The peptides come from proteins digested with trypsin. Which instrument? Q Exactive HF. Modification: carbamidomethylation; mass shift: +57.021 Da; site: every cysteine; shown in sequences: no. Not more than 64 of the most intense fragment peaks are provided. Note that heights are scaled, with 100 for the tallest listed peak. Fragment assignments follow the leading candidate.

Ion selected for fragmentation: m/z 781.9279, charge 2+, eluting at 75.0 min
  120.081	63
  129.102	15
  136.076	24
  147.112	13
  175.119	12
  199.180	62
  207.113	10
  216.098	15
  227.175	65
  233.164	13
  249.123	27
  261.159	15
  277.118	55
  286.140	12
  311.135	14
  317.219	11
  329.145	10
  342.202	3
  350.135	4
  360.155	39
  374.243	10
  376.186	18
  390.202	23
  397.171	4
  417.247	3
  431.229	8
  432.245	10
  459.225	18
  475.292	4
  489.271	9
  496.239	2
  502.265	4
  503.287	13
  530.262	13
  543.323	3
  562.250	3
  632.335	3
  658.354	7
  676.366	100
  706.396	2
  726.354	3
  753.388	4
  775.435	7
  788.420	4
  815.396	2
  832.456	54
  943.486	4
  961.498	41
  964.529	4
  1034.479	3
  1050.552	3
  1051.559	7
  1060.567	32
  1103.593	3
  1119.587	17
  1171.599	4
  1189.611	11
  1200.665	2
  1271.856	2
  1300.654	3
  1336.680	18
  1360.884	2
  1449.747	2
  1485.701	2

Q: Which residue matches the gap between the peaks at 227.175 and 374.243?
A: Gap of 147.068 observed, consistent with residue mass 147.068 for phenylalanine (F).

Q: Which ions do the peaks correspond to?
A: 147.112 [y1] | 317.219 [y3] | 432.245 [y4] | 676.366 [y6] | 775.435 [y7] | 832.456 [y8] | 961.498 [y9] | 1060.567 [y10] | 1189.611 [y11] | 1336.680 [y12] | 227.175 [b2] | 374.243 [b3] | 503.287 [b4] | 788.420 [b7] | 129.102 [y1-H2O] | 658.354 [y6-H2O] | 943.486 [y9-H2O] | 1171.599 [y11-H2O] | 199.180 [a2] | 475.292 [a4] | 233.164 [internal LF-CO] | 249.123 [internal FE-CO] | 261.159 [internal LF] | 277.118 [internal FE] | 286.140 [internal VEG] | 360.155 [internal PFD] | 376.186 [internal FEV] | 390.202 [internal LFE] | 459.225 [internal VPFD] | 489.271 [internal LFEV] | 530.262 [internal PFDVA] | 120.081 [imm(F)]

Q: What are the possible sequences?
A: ILFEVEGVPFDVAK, secure, 99%